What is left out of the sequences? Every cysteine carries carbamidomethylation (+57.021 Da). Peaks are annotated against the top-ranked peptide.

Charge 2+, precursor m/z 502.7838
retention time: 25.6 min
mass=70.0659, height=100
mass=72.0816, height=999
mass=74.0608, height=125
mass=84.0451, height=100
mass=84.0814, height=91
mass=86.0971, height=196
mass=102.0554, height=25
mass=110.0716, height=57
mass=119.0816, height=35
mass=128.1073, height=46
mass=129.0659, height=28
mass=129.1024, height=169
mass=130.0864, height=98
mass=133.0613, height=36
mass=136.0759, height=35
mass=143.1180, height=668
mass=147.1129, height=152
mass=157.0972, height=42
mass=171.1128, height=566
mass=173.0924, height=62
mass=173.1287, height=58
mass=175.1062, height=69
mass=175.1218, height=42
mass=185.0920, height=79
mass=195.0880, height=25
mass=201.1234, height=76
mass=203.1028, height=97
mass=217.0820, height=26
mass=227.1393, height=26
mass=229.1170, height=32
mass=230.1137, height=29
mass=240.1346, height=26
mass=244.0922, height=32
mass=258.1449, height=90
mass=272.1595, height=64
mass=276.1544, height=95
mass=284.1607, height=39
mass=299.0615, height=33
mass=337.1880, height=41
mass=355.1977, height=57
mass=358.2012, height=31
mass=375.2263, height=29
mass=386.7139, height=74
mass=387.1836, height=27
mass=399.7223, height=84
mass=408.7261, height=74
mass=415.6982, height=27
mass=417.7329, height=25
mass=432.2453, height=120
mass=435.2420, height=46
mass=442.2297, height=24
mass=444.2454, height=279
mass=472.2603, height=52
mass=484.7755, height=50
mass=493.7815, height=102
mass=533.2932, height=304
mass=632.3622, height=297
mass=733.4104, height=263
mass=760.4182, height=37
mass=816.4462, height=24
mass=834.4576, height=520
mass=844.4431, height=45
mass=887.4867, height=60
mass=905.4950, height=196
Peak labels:
immonium V: 72.08
immonium T: 74.06
immonium E-H2O: 84.05
immonium K-NH3: 84.08
immonium E: 102.06
y1-H2O: 129.10
y1-NH3: 130.09
a2: 143.12
y1: 147.11
internal GV: 157.10
b2: 171.11
internal AT: 173.09
internal TV-CO: 173.13
internal TT-CO: 175.11
internal TT-H2O: 185.09
internal TV: 201.12
internal TT: 203.10
internal VE: 229.12
y2-H2O: 258.14
b3: 272.16
y2: 276.15
b4-H2O: 355.20
y3-NH3: 358.20
y3: 375.23
y8-H2O²⁺: 408.73
y8²⁺: 417.73
y4: 432.25
y9-H2O²⁺: 444.25
parent-H2O²⁺: 493.78
y5: 533.29
y6: 632.36
y7: 733.41
y8-H2O: 816.45
y8: 834.46
y9-H2O: 887.49
y9: 905.50
Sequences that fit:
- VATTVTGVEK: 0.99
Modifications: none | Theoretical neutral mass: 1003.5550 Da | Precursor error: -1.9 ppm | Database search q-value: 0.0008 | Order not fixed by the main ion series: none

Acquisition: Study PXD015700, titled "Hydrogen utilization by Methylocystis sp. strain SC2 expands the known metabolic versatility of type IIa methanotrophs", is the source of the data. Material from Methylocystis hydrogenophila was analysed. Recorded for this sample: strain: SC2; material: cells. Proteins were proteolysed with trypsin. The instrument in this experiment was Q Exactive.